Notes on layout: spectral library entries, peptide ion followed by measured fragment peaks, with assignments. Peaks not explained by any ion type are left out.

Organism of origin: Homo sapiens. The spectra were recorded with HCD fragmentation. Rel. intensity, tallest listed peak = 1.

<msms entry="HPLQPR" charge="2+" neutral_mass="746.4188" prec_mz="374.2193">
<mz>110.0731 175.1207 183.1516 211.1468 235.1219 255.1483 272.1751 305.6912 330.1964 339.2067 365.2165 382.2239 383.2084 400.2353 458.2546 513.3210 593.3474 610.3749</mz>
<intensity>0.71 0.03 0.07 0.04 0.12 0.08 0.07 0.07 0.08 0.06 0.13 0.01 0.02 0.11 0.01 0.20 0.03 1.00</intensity>
<label>"immonium H" "y(1)" "int PL-CO" "int PL" "b(2)" "y(2)-NH3" "y(2)" "y(5)^2+" "b(3)-H2O" "int PLQ" "precursor-H2O^2+" "y(3)-H2O" "y(3)-NH3" "y(3)" "b(4)-H2O" "y(4)" "y(5)-NH3" "y(5)"</label>
</msms>
Probability correct: 0.99

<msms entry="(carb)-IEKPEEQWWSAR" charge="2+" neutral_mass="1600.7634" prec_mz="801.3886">
<mz>129.1022 157.0972 158.0924 159.0918 175.1190 199.1074 226.1549 227.1032 246.1557 258.1452 268.1293 286.1403 333.1880 356.1447 484.2049 511.2878 519.2667 594.7751 650.3130 658.8232 670.2852 705.3468 833.4050 962.4452 1091.4888 1170.5287 1188.5433 1316.6372</mz>
<intensity>0.80 0.13 0.01 0.02 0.06 0.02 0.01 0.03 0.02 0.04 0.01 0.02 0.06 0.03 0.04 0.01 0.06 0.06 0.03 0.09 0.03 0.06 0.08 0.11 0.07 0.03 1.00 0.07</intensity>
<label>"a(1)" "b(1)" "y(1)-NH3" "immonium W" "y(1)" "int PE-CO" "int KP" "int PE" "y(2)" "a(2)" "b(2)-H2O" "b(2)" "y(3)" "int PEE" "int PEEQ" "b(4)" "y(4)" "y(9)^2+" "y(10)-NH3^2+" "y(10)^2+" "int PEEQW" "y(5)" "y(6)" "y(7)" "y(8)" "y(9)-H2O" "y(9)" "y(10)"</label>
</msms>
Probability correct: 0.99

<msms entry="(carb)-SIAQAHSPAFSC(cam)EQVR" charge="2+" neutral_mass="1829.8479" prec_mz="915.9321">
<mz>175.1189 181.1090 200.1031 209.1029 225.0981 226.1186 244.1291 271.1400 278.1255 296.1352 313.1872 315.1663 402.2454 408.2004 443.2246 514.2621 547.2608 623.3264 650.2967 651.3215 659.3030 685.8210 710.3539 738.3543 750.3429 778.3508 794.3717 906.9286 907.4224 925.4203 996.4562 1076.4886 1093.5093 1162.5317 1180.5413 1300.5760 1317.6000 1388.6371 1516.6982 1587.7257</mz>
<intensity>0.08 0.03 0.07 0.05 0.14 0.28 0.19 0.05 0.02 0.07 0.05 0.38 0.07 0.02 0.15 0.16 0.03 0.07 0.13 0.14 0.09 0.03 0.04 0.08 0.04 0.07 0.05 0.04 0.07 0.07 0.06 0.05 1.00 0.06 0.70 0.04 0.34 0.23 0.08 0.05</intensity>
<label>"y(1)" "int AH-CO" "int AQ" "int AH" "int HS" "b(2)-H2O" "b(2)" "int AQA" "int AHS-H2O" "int AHS" "int IAQ" "b(3)" "y(3)" "int AQAH" "b(4)" "b(5)" "y(9)^2+" "a(6)" "y(11)-H2O^2+" "b(6)" "y(11)^2+" "y(12)-H2O^2+" "a(7)" "b(7)" "y(13)-NH3^2+" "y(6)" "y(14)^2+" "precursor-H2O^2+" "precursor-NH3^2+" "y(7)" "y(8)" "y(9)-NH3" "y(9)" "y(10)-H2O" "y(10)" "b(12)" "y(11)" "y(12)" "y(13)" "y(14)"</label>
</msms>
Probability correct: 0.99

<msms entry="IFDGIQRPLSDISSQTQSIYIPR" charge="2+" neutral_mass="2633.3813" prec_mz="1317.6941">
<mz>175.1187 255.1452 261.1600 272.1714 368.2295 385.2562 433.2085 546.2925 548.3187 748.4310 802.4619 830.4564 981.0320 1130.1078 1242.6483 1279.6719 1308.7034 1392.7507 1740.9102 1804.9432</mz>
<intensity>0.08 0.12 0.04 0.32 0.06 0.04 0.10 0.04 0.08 0.04 0.07 0.12 0.06 1.00 0.37 0.07 0.20 0.37 0.06 0.27</intensity>
<label>"y(1)" "y(2)-NH3" "b(2)" "y(2)" "y(3)-NH3" "y(3)" "b(4)" "b(5)" "y(4)" "y(6)" "a(7)" "b(7)" "y(17)^2+" "y(20)^2+" "b(11)" "y(11)" "precursor-H2O^2+" "y(12)" "b(16)-H2O" "y(16)"</label>
</msms>
Probability correct: 0.99

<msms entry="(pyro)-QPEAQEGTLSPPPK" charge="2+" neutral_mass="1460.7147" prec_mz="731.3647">
<mz>101.0710 102.0549 129.1020 130.0859 147.1125 181.0987 183.0743 201.0864 201.1228 209.0918 215.1389 244.1653 298.1390 310.1387 338.1343 341.2167 409.1719 426.1954 438.2703 525.2994 537.2278 666.2711 796.4505 925.4907 1053.5515</mz>
<intensity>0.05 0.25 0.08 0.05 0.11 0.06 0.05 0.10 0.11 0.27 0.09 0.09 0.05 0.07 0.56 0.43 0.20 0.07 1.00 0.31 0.26 0.24 0.33 0.32 0.10</intensity>
<label>"immonium Q" "immonium E" "y(1)-H2O" "y(1)-NH3" "y(1)" "a(2)" "int EA-H2O" "int EA" "int LS" "b(2)" "int TL" "y(2)" "int PEA" "a(3)" "b(3)" "y(3)" "b(4)" "int PEAQ" "y(4)" "y(5)" "b(5)" "b(6)" "y(8)" "y(9)" "y(10)"</label>
</msms>
Probability correct: 0.99

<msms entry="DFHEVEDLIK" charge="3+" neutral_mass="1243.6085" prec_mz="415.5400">
<mz>110.0719 120.0812 129.1027 130.0867 147.1131 201.1238 227.0668 229.1186 235.1081 239.1152 242.1872 245.0767 249.0988 260.1976 267.1078 285.1350 358.1615 373.2814 382.1519 400.1627 482.7577 488.3091 491.7645 501.2101 511.1939 529.2047 599.3412 617.3521 628.2761 872.3442</mz>
<intensity>0.54 0.33 0.68 0.76 1.00 0.58 0.16 0.45 0.46 0.08 0.13 0.23 0.18 0.70 0.32 0.38 0.19 0.34 0.30 0.52 0.08 0.71 0.13 0.10 0.15 0.75 0.43 0.25 0.23 0.08</intensity>
<label>"immonium H" "immonium F" "y(1)-H2O" "y(1)-NH3" "y(1)" "int EV-CO" "int ED-H2O" "int EV" "a(2)" "int HE-CO" "y(2)-H2O" "int ED" "int HE-H2O" "y(2)" "int HE" "int FH" "int EVE" "y(3)" "b(3)-H2O" "b(3)" "y(8)-H2O^2+" "y(4)" "y(8)^2+" "a(4)" "b(4)-H2O" "b(4)" "y(5)-H2O" "y(5)" "b(5)" "b(7)"</label>
</msms>
Probability correct: 0.90